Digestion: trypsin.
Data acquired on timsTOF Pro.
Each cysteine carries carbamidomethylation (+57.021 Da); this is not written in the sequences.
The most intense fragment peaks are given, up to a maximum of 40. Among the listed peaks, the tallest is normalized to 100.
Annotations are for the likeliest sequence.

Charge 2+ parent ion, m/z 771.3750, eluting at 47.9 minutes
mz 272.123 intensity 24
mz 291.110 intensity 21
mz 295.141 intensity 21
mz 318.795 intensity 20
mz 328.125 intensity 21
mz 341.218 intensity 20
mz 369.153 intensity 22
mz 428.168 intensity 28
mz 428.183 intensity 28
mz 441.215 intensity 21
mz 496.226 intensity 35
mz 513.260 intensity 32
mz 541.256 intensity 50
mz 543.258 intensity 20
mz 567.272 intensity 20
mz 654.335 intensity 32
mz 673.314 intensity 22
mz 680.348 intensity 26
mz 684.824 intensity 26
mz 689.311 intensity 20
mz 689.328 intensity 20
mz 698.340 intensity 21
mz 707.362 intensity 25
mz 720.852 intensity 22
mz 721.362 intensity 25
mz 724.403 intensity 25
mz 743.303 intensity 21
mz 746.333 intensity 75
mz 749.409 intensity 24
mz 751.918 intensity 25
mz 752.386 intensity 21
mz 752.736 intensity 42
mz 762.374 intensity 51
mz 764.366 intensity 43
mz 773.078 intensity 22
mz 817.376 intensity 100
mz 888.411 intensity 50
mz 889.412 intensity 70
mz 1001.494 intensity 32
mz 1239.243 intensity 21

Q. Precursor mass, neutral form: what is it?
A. First m/z − 1.00728, then × 2: 1540.735 Da.

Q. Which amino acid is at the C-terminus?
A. K, lysine.

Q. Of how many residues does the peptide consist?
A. It has 14 residues.

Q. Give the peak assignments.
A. y5 = 689.328; y6 +G = 746.333; y7 +A = 817.376; y8 +A = 888.411; y9 +L = 1001.494; y13++ = 720.852; b4 = 428.183; b5 +L = 541.256; b6 +L = 654.335; b3-H2O = 295.141; b7-H2O = 707.362; a5 = 513.260; precursor-H2O++ = 762.374

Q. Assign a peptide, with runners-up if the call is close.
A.
  TPNDLLAAGFEEHK (confidence 99%)